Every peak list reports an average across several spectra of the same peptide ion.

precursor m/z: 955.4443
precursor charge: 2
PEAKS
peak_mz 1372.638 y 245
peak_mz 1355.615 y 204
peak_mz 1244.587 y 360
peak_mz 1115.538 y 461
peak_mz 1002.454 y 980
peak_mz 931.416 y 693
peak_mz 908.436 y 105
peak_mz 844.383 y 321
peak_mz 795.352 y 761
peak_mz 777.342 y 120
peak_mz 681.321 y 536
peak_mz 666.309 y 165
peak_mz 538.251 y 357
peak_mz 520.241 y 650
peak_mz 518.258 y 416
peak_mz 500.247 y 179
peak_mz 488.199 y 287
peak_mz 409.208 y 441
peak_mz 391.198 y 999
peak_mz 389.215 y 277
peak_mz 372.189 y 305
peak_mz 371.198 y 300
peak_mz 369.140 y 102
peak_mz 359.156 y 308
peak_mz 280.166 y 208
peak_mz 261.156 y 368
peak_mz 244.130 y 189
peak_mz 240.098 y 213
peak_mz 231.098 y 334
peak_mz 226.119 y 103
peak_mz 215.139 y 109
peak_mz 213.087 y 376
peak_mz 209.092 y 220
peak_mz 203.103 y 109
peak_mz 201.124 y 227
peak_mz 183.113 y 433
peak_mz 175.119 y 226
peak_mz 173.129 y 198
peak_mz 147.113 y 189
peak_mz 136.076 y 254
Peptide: Q(pyro)PVTEQEIASYYEQNK
Reliability: 0.99
Molecular formula: C84H124N20O31; Theoretical neutral mass: 1908.8741 Da; Bond coverage: 13 of 15; Protein match: Periplasmic chaperone PpiD (ppiD, P0ADY1); Residues: 207-222
What each peak is:
* 136.08 = immonium Y
* 147.11 = y1
* 173.13 = int VT-CO
* 183.11 = int VT-H2O
* 201.12 = int VT
* 203.10 = int TE-CO
* 209.09 = b2
* 213.09 = int TE-H2O
* 231.10 = int TE
* 244.13 = y2-NH3
* 261.16 = y2
* 280.17 = a3
* 359.16 = int TEQ
* 371.20 = y3-H2O
* 372.19 = y3-NH3
* 389.22 = y3
* 391.20 = b4-H2O
* 409.21 = b4
* 488.20 = int TEQE
* 500.25 = y4-H2O
* 518.26 = y4
* 520.24 = b5-H2O
* 538.25 = b5
* 666.31 = b6
* 681.32 = y5
* 777.34 = b7-H2O
* 795.35 = b7
* 844.38 = y6
* 908.44 = b8
* 931.42 = y7
* 1002.45 = y8
* 1115.54 = y9
* 1244.59 = y10
* 1355.62 = y11-NH3
* 1372.64 = y11

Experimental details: Biological source: Escherichia coli. These are HCD spectra.